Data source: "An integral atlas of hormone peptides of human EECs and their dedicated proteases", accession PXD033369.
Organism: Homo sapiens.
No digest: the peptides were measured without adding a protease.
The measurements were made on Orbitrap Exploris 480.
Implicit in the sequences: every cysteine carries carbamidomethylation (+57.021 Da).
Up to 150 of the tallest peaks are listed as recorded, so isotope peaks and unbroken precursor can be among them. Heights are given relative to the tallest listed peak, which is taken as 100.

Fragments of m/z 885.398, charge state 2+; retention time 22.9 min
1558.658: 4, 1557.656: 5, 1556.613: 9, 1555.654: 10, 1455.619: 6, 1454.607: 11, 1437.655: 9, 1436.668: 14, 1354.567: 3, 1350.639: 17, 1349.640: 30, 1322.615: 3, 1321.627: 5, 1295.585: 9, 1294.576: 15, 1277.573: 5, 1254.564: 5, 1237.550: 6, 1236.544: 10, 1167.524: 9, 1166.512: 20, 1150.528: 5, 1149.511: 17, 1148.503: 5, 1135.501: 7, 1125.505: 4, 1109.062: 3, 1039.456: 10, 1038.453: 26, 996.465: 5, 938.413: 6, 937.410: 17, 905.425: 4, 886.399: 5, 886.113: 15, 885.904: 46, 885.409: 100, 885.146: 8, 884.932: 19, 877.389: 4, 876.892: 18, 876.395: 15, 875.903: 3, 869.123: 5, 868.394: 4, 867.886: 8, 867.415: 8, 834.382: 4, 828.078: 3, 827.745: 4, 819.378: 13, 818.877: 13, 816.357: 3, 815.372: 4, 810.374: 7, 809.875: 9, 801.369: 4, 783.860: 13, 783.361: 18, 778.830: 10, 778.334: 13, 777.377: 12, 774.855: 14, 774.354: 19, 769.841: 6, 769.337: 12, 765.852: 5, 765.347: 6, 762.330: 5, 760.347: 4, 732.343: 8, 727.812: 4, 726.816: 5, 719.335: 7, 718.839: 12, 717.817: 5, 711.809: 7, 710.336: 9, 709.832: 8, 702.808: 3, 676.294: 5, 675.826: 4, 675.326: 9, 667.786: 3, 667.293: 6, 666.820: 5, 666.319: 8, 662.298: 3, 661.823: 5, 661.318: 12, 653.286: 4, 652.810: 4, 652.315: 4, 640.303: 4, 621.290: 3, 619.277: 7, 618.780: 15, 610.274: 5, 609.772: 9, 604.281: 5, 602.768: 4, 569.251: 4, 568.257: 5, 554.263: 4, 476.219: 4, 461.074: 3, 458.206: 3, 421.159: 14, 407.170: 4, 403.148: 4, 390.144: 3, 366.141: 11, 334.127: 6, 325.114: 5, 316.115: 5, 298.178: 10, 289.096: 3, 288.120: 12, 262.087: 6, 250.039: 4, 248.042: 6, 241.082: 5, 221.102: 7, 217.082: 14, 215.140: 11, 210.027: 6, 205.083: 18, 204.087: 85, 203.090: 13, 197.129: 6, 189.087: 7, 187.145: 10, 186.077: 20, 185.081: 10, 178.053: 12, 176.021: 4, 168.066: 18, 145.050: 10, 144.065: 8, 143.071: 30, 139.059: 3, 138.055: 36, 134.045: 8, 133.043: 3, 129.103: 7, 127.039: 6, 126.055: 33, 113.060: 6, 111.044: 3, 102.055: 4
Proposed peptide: LTTCQQTCRSLSEAD [secure, 99%]
PTMs: only the fixed ones; Chemical formula: C68H116N22O29S2; Calculated mass: 1768.7720 Da; Explained intensity: 46%; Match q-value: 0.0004; Observed mass: 1768.781 Da
Peaks accounted for: y1 134.045, y2 205.083, y3 334.127, y4 421.159, y7 777.377, y8 937.410, y9 1038.453, y10 1166.512, y11 1294.576, y12 1454.607, y13 1555.654, y13^2+ 778.334, b2 215.140, b4 476.219, b5 604.281, b6 732.343, b9 1149.511, b10 1236.544, b10^2+ 618.780, b11 1349.640, b11^2+ 675.326, b12 1436.668, b12^2+ 718.839, b13^2+ 783.361, b14^2+ 818.877, y3-H2O 316.115, y4-H2O 403.148, y7-NH3 760.347, y10-H2O 1148.503, b2-H2O 197.129, b3-H2O 298.178, b4-H2O 458.206, b7-H2O 815.372, b7-NH3 816.357, b10-H2O^2+ 609.772, b11-H2O^2+ 666.319, b12-H2O^2+ 709.832, b13-H2O^2+ 774.354, b14-H2O^2+ 809.875, a2 187.145, precursor-H2O^2+ 876.395, precursor-NH3^2+ 876.892, int(SE-CO) 189.087, int(SE) 217.082, int(TC) 262.087, int(SEA) 288.120, int(CQ) 289.096, int(TCQ) 390.144, immonium E 102.055, immonium C(cam) 133.043, b10-H2O^2+ iso1 610.274, b10^2+ iso1 619.277, b11-H2O^2+ iso1 666.820, b11^2+ iso1 675.826, b12-H2O^2+ iso1 710.336, b12^2+ iso1 719.335, b13-H2O^2+ iso1 774.855, y13^2+ iso1 778.830, b13^2+ iso1 783.860, b14-H2O^2+ iso1 810.374, b14^2+ iso1 819.378, precursor-NH3^2+ iso1 877.389, y8 iso1 938.413, y9 iso1 1039.456, y10 iso1 1167.524, b10 iso1 1237.550, y11 iso1 1295.585, b11 iso1 1350.639, y12 iso1 1455.619